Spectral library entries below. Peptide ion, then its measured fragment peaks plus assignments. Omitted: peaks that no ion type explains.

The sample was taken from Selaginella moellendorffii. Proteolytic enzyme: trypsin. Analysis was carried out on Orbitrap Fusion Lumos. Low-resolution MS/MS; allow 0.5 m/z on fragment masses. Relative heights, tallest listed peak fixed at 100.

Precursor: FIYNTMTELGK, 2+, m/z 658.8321
233.2	12	a2
261.2	10	b2
520.0	10	y9-18^2+
529.0	10	y9^2+
547.6	8	y5
639.4	6	b5
650.1	50	precursor-18^2+
678.5	10	y6
779.6	11	y7
780.7	4	y7 M+1
893.7	24	y8
894.7	9	y8 M+1
1038.7	9	y9-18
1039.7	13	y9-17
1040.7	5	y9-17 M+1
1056.7	100	y9
1057.7	40	y9 M+1
1113.8	6	b9
Posterior probability: 99%

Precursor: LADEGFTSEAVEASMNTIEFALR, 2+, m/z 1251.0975
506.5	8	y4
635.5	14	y5
748.6	10	y6
849.8	9	y7
932.6	9	b9-18
950.7	8	b9
963.8	28	y8
1021.7	12	b10
1094.8	26	y9
1102.8	15	b11-18
1120.7	19	b11
1181.9	79	y10
1182.8	24	y10 M+1
1302.8	10	b13-18
1320.9	17	b13
1382.0	100	y12
1383.0	28	y12 M+1
1481.0	34	y13
1482.0	15	y13 M+1
1552.1	39	y14
1553.1	11	y14 M+1
1681.2	17	y15
1768.2	19	y16
1769.2	8	y16 M+1
1867.2	8	b18
1869.2	16	y17
Posterior probability: 99%

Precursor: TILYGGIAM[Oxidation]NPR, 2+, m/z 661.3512
328.3	15	b3
530.4	14	b5-18
533.4	20	y4
554.6	100	y10^2+
604.5	67	y5
605.5	19	b6
652.3	67	precursor-18^2+
700.7	16	b7-18
717.6	14	y6
718.6	32	b7
774.6	39	y7
789.7	17	b8
831.6	93	y8
832.7	31	y8 M+1
936.7	17	b9
994.7	70	y9
995.8	21	y9 M+1
1050.8	15	b10
1107.8	29	y10
1108.8	15	y10 M+1
Posterior probability: 99%

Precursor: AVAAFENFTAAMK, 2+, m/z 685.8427
242.3	9	b3
313.3	9	b4
349.3	9	y3
420.4	16	y4
460.4	14	b5
521.5	19	y5
530.1	16	y9^2+
589.5	13	b6
601.1	77	y11^2+
668.6	27	y6
669.7	9	y6 M+1
677.2	26	precursor-18^2+
782.6	45	y7
783.6	14	y7 M+1
833.6	7	b8-17
850.6	10	b8
911.7	79	y8
912.7	31	y8 M+1
951.7	14	b9
1004.6	8	b10-18
1022.7	12	b10
1058.7	100	y9
1059.7	38	y9 M+1
1093.8	14	b11
1094.8	8	b11 M+1
1129.8	38	y10
1130.8	18	y10 M+1
1200.8	42	y11
1201.8	16	y11 M+1
1224.8	16	b12
1225.8	10	b12 M+1
Posterior probability: 99%